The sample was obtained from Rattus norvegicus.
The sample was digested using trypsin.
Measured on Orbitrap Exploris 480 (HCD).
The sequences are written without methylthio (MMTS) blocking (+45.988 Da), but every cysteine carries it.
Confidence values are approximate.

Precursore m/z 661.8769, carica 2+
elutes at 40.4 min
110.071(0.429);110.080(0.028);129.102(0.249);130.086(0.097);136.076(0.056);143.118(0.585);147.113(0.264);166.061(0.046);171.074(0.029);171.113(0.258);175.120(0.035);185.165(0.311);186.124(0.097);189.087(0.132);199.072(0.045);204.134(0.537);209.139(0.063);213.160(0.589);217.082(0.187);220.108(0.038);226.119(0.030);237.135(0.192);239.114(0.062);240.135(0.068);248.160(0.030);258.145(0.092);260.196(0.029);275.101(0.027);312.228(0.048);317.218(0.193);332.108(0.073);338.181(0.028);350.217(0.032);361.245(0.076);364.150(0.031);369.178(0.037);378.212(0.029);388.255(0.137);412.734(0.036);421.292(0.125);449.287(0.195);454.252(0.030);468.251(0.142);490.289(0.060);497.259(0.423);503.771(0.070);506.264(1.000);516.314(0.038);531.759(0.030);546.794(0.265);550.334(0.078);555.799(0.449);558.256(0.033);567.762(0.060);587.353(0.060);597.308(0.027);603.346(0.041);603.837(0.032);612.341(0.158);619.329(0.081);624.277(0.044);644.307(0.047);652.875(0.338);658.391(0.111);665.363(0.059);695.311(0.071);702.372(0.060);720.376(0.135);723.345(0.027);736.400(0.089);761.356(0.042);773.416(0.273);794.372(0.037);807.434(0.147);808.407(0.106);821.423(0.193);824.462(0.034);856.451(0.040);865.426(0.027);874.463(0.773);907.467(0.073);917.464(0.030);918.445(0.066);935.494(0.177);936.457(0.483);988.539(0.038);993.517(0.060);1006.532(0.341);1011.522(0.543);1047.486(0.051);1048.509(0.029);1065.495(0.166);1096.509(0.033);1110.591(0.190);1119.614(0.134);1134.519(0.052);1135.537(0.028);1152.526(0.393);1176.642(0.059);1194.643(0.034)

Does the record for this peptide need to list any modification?
No, nothing to report.

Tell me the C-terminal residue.
Lysine [K].

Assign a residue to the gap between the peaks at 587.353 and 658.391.
Gap: 71.038 | Match: alanine (A) | Residue mass: 71.037

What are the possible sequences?
- VLVHTDAAQALGK | high, 99%

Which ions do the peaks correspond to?
110.071 immonium H, 129.102 y1-H2O, 130.086 y1-NH3, 147.113 y1, 185.165 a2, 186.124 y2-H2O, 189.087 int TD-CO, 199.072 int TD-H2O, 204.134 y2, 209.139 int VH-CO, 213.160 b2, 217.082 int TD, 237.135 int VH, 239.114 int HT, 312.228 b3, 317.218 y3, 338.181 int VHT, 350.217 int LVH, 388.255 y4, 421.292 a4, 449.287 b4, 468.251 b9++, 497.259 y10-H2O++, 503.771 b10++, 506.264 y10++, 516.314 y5, 546.794 y11-H2O++, 550.334 b5, 555.799 y11++, 587.353 y6, 612.341 y12++, 652.875 precursor-H2O++, 658.391 y7, 665.363 b6, 736.400 b7, 773.416 y8, 807.434 b8, 856.451 y9-H2O, 874.463 y9, 935.494 b9, 993.517 y10-H2O, 1006.532 b10, 1011.522 y10, 1110.591 y11, 1119.614 b11, 1176.642 b12
Likely interfering peptide: GLSEDTTEETLK, 2+, precursor 661.82. Ions: 171.113 b2, 258.145 b3, 260.196 y2, 361.245 y3, 490.289 y4, 619.329 y5, 720.376 y6, 821.423 y7, 936.457 y8, 1065.495 y9, 1152.526 y10